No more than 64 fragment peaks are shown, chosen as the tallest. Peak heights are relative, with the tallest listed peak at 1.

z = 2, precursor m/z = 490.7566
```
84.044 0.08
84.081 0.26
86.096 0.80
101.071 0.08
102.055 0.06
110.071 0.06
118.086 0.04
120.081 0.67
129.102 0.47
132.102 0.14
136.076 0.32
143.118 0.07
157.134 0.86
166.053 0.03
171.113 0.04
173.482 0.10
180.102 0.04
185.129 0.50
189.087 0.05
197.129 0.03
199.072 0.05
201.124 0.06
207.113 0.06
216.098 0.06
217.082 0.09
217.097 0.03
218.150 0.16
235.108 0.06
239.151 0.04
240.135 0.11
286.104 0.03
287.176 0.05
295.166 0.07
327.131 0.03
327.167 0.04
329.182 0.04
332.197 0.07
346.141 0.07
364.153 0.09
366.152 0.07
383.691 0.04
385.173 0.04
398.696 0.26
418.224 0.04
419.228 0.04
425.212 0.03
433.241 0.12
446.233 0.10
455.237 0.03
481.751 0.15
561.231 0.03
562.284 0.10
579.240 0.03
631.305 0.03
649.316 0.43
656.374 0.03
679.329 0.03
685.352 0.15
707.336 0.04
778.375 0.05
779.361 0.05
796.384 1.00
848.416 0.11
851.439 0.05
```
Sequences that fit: {"ALFSESQKA": "confident"}
Elemental formula: C43H69N11O15
Theoretical neutral mass: 979.4975 Da
Protein: Chromosome alignment-maintaining phosphoprotein 1 (CHAMP1, Q96JM3)
Location: 567-575
Measured neutral mass: 979.499 Da
Assigned peaks:
E-H2O immonium 84.044
K-NH3 immonium 84.081
L/I immonium 86.096
Q immonium 101.071
E immonium 102.055
F immonium 120.081
a2 157.134
b2 185.129
SE-CO internal 189.087
SE-H2O internal 199.072
y2-NH3 201.124
FS-CO internal 207.113
SQ internal 216.098
SE internal 217.082
FS-H2O internal 217.097
y2 218.150
FS internal 235.108
y3-NH3 329.182
b3 332.197
FSE-H2O internal 346.141
FSE internal 364.153
y7²⁺ 398.696
b4 419.228
y4 433.241
b8²⁺ 446.233
y8²⁺ 455.237
p-H2O²⁺ 481.751
y5 562.284
y6-H2O 631.305
y6 649.316
y7-H2O 778.375
y7-NH3 779.361
y7 796.384

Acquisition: Sampled organism(s): Homo sapiens. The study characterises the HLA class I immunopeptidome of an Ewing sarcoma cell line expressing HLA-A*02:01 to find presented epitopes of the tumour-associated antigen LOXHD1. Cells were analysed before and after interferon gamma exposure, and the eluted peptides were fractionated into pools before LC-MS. The sample: run type: fraction series; strain: SK-N-MC expressing HLA-A*02:01; material: cells; health: Ewing sarcoma; treatment: interferon gamma; dose: 100 IU/mL; time: 24 h; extract: HLA class I peptides (bb7.2 immunoprecipitation); fraction: 4. The peptides were measured without protease digestion. Data were collected with HCD fragmentation on Orbitrap Fusion.